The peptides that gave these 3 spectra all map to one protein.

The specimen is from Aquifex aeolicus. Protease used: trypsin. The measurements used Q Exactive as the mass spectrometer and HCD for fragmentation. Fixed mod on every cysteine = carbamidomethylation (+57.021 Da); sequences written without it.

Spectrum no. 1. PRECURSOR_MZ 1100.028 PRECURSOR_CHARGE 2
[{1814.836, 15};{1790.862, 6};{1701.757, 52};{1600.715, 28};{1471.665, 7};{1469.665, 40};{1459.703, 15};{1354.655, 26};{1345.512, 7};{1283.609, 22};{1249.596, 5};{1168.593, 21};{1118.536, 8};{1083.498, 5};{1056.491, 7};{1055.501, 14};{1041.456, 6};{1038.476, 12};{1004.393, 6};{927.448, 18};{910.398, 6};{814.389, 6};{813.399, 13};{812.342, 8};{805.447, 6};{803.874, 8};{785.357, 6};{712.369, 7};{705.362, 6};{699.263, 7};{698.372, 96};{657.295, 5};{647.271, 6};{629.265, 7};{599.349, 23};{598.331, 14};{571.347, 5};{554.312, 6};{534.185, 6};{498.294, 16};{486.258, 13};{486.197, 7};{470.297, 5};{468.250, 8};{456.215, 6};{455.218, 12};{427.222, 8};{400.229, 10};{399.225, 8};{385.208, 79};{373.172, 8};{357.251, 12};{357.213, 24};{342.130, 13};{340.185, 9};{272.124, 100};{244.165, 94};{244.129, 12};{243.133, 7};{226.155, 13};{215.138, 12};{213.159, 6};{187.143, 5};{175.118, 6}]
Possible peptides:
  GDVIITMDADLQNDPEDIPK, probability 99%
Interpreted peaks:
272.12,b3
698.37,y6
244.17,y2
385.21,b4
1701.76,y15
1469.67,y13
1600.72,y14
1354.66,y12
357.21,a4
599.35,b6
1283.61,y11
1168.59,y10
927.45,y8
498.29,b5
1814.84,y16
1055.50,y9
342.13,internal DPE
813.40,y7
226.16,y2-H2O
1038.48,y9-NH3
244.13,a3
215.14,internal IT
357.25,y3
712.37,b7-H2O
213.16,internal VI
910.40,y8-NH3
470.30,a5
187.14,internal IT-CO
571.35,a6

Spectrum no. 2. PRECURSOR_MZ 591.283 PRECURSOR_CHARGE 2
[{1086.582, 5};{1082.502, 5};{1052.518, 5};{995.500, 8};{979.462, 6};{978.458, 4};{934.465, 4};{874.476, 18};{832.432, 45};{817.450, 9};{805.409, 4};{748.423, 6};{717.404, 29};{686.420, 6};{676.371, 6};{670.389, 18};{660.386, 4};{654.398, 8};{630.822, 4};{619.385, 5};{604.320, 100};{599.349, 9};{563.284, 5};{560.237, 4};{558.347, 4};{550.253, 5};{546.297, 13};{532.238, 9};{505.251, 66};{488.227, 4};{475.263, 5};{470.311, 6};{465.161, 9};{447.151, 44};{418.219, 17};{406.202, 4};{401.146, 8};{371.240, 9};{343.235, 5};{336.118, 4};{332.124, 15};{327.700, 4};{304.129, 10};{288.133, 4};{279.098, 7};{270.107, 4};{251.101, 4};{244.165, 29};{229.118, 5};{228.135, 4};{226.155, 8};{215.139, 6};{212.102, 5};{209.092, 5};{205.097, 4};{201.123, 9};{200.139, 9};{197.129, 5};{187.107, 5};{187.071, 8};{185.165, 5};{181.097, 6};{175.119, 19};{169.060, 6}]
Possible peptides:
  EGYDIVSGWR, probability 99%
Interpreted peaks:
604.32,y5
505.25,y4
832.43,y7
447.15,b4-H2O
717.40,y6
175.12,y1
418.22,y3
332.12,b3-H2O
201.12,internal DI-CO
465.16,b4
187.07,b2
995.50,y8
279.10,internal YD
169.06,b2-H2O
187.11,internal VS
1052.52,y9
229.12,internal DI
560.24,b5-H2O
336.12,internal GYD
251.10,internal YD-CO
488.23,y4-NH3
978.46,y8-NH3

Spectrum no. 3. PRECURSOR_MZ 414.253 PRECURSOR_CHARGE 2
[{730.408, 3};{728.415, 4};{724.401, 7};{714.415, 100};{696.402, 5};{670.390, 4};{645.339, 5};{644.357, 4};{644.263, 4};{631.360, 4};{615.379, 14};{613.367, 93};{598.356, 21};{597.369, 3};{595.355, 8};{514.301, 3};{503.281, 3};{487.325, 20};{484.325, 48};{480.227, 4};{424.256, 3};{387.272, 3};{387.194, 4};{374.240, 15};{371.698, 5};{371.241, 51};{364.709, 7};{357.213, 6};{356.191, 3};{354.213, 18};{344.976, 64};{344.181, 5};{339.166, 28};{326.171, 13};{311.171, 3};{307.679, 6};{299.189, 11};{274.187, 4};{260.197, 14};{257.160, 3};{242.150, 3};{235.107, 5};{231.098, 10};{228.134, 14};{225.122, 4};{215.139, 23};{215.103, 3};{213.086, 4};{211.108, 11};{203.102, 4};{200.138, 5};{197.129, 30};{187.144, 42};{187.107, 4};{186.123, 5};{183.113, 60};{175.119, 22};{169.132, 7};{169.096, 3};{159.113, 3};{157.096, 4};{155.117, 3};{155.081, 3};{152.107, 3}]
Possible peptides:
  ITEIPVR, probability 99%
Interpreted peaks:
714.42,y6
613.37,y5
371.24,y3
484.33,y4
187.14,a2
197.13,b2-H2O
215.14,b2
175.12,y1
354.21,y3-NH3
326.17,b3-H2O
231.10,internal TE
595.36,y5-H2O
696.40,y6-H2O
344.18,b3
213.09,internal TE-H2O
203.10,internal TE-CO
274.19,y2
257.16,y2-NH3

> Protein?
Dolichol-phosphate mannosyltransferase (dmt, O67737).

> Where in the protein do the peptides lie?
GDVIITMDADLQNDPEDIPK (84-103), EGYDIVSGWR (110-119), ITEIPVR (187-193).

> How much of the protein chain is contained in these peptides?
Sequence coverage: 37/322 residues, 11%.